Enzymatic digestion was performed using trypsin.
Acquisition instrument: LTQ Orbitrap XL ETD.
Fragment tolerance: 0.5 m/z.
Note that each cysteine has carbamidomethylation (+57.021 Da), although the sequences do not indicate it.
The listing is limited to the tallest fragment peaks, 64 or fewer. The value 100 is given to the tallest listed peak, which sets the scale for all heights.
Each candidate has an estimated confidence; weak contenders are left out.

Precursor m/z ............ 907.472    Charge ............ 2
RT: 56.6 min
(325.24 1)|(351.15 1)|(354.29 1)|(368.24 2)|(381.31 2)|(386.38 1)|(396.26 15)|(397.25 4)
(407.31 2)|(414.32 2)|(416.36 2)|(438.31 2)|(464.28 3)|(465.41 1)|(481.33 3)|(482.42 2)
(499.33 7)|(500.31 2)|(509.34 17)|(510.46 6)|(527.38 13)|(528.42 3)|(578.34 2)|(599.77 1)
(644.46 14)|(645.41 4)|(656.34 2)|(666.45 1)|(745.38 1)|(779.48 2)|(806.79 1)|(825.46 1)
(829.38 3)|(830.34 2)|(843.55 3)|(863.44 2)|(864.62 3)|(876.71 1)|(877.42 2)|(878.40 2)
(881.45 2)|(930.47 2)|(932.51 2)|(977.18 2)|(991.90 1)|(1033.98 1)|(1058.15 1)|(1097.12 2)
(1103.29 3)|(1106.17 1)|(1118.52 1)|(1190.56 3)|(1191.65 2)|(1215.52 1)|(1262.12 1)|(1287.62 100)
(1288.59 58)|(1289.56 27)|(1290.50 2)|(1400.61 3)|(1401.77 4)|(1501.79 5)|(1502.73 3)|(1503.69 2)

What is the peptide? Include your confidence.
AAGITLPPYTYYSPATK (near certain, 99%)

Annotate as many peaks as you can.
829.38 y7, 1190.56 y10, 1287.62 y11, 644.46 y11(2+), 1400.61 y12, 1501.79 y13, 414.32 b5, 527.38 b6, 396.26 b5-18, 509.34 b6-18, 499.33 a6, 510.46 b6-18 isotope, 528.42 b6 isotope, 830.34 y7 isotope, 1191.65 y10 isotope, 1288.59 y11 isotope, 1502.73 y13 isotope

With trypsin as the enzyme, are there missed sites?
Missed cleavages: none.

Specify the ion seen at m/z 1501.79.
m/z 1501.79 represents y13, namely the last 13 residues (TLPPYTYYSPATK), charge 1+.

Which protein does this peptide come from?
aspartate transaminase (TCDM_00869, V5BVY2), residues 159 to 175.